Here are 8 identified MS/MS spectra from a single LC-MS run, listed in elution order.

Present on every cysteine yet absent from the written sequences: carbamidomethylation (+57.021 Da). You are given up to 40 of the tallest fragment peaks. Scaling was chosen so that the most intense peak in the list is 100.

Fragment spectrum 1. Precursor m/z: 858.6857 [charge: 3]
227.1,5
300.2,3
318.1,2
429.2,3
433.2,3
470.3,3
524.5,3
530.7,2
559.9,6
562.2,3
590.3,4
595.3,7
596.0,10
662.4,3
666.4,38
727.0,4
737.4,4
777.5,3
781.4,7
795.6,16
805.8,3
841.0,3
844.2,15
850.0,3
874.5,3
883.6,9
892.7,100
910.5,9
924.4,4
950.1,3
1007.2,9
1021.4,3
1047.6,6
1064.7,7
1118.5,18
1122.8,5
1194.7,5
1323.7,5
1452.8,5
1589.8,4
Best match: (+42.01)-SDSDDGGDPPHEEFHEDPVGHTR
Probability correct: 0.99
Also possible: none found
Peaks accounted for: 470.3 -> y4; 666.4 -> y6; 781.4 -> y7; 910.5 -> y8; 1047.6 -> y9; 524.5 -> y9^2; 1194.7 -> y10; 1323.7 -> y11; 662.4 -> y11^2; 1452.8 -> y12; 727.0 -> y12^2; 1589.8 -> y13; 795.6 -> y13^2; 530.7 -> y13^3; 844.2 -> y14^2; 892.7 -> y15^2; 595.3 -> y15^3; 950.1 -> y16^2; 1007.2 -> y18^2; 1064.7 -> y19^2; 777.5 -> y21^3; 562.2 -> b5; 883.6 -> y15-H2O^2; 227.1 -> b2-H2O; 429.2 -> b4-H2O

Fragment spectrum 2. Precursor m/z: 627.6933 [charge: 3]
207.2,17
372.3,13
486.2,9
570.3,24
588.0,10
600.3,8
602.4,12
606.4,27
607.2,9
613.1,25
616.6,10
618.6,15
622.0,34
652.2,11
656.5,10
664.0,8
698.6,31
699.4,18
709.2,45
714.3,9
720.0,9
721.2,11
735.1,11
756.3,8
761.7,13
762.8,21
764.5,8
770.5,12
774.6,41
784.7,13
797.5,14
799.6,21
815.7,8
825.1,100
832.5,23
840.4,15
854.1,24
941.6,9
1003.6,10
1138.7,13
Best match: SLRETRPTAVSLPNALR
Probability correct: 0.99
Also possible: none found
Peaks accounted for: 770.5 -> y7; 1138.7 -> y11; 698.6 -> y13^2; 762.8 -> y14^2; 486.2 -> b4; 372.3 -> b6^2; 840.4 -> b7; 941.6 -> b8; 600.3 -> b11^2; 656.5 -> b12^2; 797.5 -> b15^2; 854.1 -> b16^2; 622.0 -> p-H2O^3

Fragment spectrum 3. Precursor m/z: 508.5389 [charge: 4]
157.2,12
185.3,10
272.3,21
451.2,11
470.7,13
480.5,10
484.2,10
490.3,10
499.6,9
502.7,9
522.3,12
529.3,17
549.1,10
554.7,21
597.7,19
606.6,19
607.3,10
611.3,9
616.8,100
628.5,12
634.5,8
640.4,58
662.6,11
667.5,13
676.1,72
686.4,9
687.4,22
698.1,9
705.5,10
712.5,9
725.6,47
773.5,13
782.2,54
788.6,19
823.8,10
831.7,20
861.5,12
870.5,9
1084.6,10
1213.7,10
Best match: LAGGAVLVHETLNQVKEPR
Probability correct: 0.99
Also possible: none found
Peaks accounted for: 272.3 -> y2; 529.3 -> y4; 628.5 -> y5; 870.5 -> y7; 1084.6 -> y9; 1213.7 -> y10; 607.3 -> y10^2; 676.1 -> y11^2; 725.6 -> y12^2; 484.2 -> y12^3; 782.2 -> y13^2; 831.7 -> y14^2; 597.7 -> y16^3; 616.8 -> y17^3; 640.4 -> y18^3; 185.3 -> b2; 611.3 -> y5-NH3; 157.2 -> a2 or y1-H2O; 451.2 -> y11^3 or b6-H2O

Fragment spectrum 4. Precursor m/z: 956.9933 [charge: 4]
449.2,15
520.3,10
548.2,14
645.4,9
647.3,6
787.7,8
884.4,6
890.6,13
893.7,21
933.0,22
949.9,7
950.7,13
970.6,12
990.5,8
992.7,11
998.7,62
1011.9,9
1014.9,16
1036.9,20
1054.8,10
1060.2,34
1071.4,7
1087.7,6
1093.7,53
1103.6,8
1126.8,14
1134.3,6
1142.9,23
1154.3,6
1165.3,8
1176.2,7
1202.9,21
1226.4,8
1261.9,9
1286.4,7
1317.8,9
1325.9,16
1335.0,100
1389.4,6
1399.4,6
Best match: AFDDVVADPVKPGNDGSIELPDRPGHGVPLDKDALAK
Probability correct: 0.99
Also possible: none found
Peaks accounted for: 645.4 -> y6; 970.6 -> y9; 787.7 -> y15^2; 893.7 -> y17^2; 949.9 -> y18^2; 1014.9 -> y19^2; 1071.4 -> y20^2; 1142.9 -> y22^2; 1286.4 -> y25^2; 1335.0 -> y26^2; 933.0 -> y27^3; 998.7 -> y29^3; 1036.9 -> y30^3; 1093.7 -> y32^3; 449.2 -> b4; 548.2 -> b5; 647.3 -> b6; 1103.6 -> b32^3; 1134.3 -> y22-H2O^2; 1325.9 -> y26-H2O^2; 890.6 -> b18-H2O^2; 520.3 -> a5; 1060.2 -> b21-H2O^2 or y31^3; 1126.8 -> y11 or b22^2

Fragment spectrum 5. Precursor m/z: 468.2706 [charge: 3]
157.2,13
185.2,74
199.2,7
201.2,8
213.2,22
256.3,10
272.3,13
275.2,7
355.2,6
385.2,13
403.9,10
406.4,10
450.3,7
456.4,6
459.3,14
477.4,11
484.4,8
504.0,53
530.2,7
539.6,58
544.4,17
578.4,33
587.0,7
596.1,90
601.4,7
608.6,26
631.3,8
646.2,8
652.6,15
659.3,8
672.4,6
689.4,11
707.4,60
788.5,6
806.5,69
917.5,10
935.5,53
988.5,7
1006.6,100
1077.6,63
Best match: VILAAEVETAMKK
Probability correct: 0.99
Also possible: none found
Peaks accounted for: 275.2 -> y2; 406.4 -> y3; 477.4 -> y4; 578.4 -> y5; 707.4 -> y6; 806.5 -> y7; 403.9 -> y7^2; 935.5 -> y8; 1006.6 -> y9; 504.0 -> y9^2; 1077.6 -> y10; 539.6 -> y10^2; 596.1 -> y11^2; 652.6 -> y12^2; 213.2 -> b2; 199.2 -> b4^2; 689.4 -> y6-H2O; 788.5 -> y7-H2O; 917.5 -> y8-H2O; 988.5 -> y9-H2O; 530.2 -> y10-H2O^2; 587.0 -> y11-H2O^2; 450.3 -> b5-H2O; 185.2 -> a2; 459.3 -> y4-H2O or y8-H2O^2

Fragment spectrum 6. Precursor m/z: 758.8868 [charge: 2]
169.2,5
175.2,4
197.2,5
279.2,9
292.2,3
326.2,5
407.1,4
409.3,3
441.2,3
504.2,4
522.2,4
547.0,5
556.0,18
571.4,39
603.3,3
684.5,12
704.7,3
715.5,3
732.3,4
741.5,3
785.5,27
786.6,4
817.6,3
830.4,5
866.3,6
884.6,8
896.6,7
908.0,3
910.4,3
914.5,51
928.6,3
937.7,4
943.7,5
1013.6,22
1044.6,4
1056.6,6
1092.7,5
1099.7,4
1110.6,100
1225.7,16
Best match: GAYDPVETLPALDR
Probability correct: 0.99
Also possible: none found
Peaks accounted for: 175.2 -> y1; 571.4 -> y5; 684.5 -> y6; 785.5 -> y7; 914.5 -> y8; 1013.6 -> y9; 1110.6 -> y10; 556.0 -> y10^2; 1225.7 -> y11; 292.2 -> b3; 407.1 -> b4; 504.2 -> b5; 603.3 -> b6; 732.3 -> b7; 896.6 -> y8-H2O; 1092.7 -> y10-H2O; 928.6 -> b9-H2O; 786.6 -> y7+i

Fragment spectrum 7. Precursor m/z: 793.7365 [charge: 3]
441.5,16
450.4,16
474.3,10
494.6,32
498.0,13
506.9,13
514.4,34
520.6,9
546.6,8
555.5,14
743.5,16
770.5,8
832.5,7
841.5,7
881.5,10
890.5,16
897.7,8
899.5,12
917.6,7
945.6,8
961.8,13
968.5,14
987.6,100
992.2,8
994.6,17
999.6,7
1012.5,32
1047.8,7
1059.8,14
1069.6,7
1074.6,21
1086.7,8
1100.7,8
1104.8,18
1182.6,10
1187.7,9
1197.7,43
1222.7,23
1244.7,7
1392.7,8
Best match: GIPESFAEHTLPIPFNDPQAAK
Probability correct: 0.90
Also possible: none found
Peaks accounted for: 514.4 -> y5; 743.5 -> y7; 890.5 -> y8; 987.6 -> y9; 494.6 -> y9^2; 1100.7 -> y10; 1197.7 -> y11; 992.2 -> y18^2; 968.5 -> b9; 1069.6 -> b10; 1182.6 -> b11; 1392.7 -> b13; 1047.8 -> y19-H2O^2

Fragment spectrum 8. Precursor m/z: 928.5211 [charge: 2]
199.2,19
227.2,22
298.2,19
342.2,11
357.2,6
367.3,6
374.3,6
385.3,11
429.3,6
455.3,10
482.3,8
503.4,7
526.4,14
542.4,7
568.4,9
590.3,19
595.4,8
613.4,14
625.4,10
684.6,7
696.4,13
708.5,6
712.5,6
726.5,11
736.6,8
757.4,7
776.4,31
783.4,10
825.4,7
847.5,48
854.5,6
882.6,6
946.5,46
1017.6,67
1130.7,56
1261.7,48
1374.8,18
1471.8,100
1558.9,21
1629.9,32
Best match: LLASPLMLAVAWSELNK
Probability correct: 0.99
Also possible: none found
Peaks accounted for: 374.3 -> y3; 503.4 -> y4; 590.3 -> y5; 776.4 -> y6; 847.5 -> y7; 946.5 -> y8; 1017.6 -> y9; 1130.7 -> y10; 1261.7 -> y11; 1374.8 -> y12; 1471.8 -> y13; 736.6 -> y13^2; 1558.9 -> y14; 1629.9 -> y15; 227.2 -> b2; 298.2 -> b3; 385.3 -> b4; 482.3 -> b5; 595.4 -> b6; 726.5 -> b7; 367.3 -> b4-H2O; 708.5 -> b7-H2O; 199.2 -> a2; 882.6 -> a9

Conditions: Experimental condition: run type: fraction series; organism: Candidatus Nanohaloarchaeum antarcticus with Halorubrum lacusprofundi (enrichment co-culture); material: cells (whole cell protein extract); extract: SDS-PAGE gel slice, in-gel trypsin digest; fraction: gel slice below 52 kDa. Digested with trypsin. Acquisition was done on Orbitrap Fusion Lumos. Fragment tolerance: 0.5 m/z.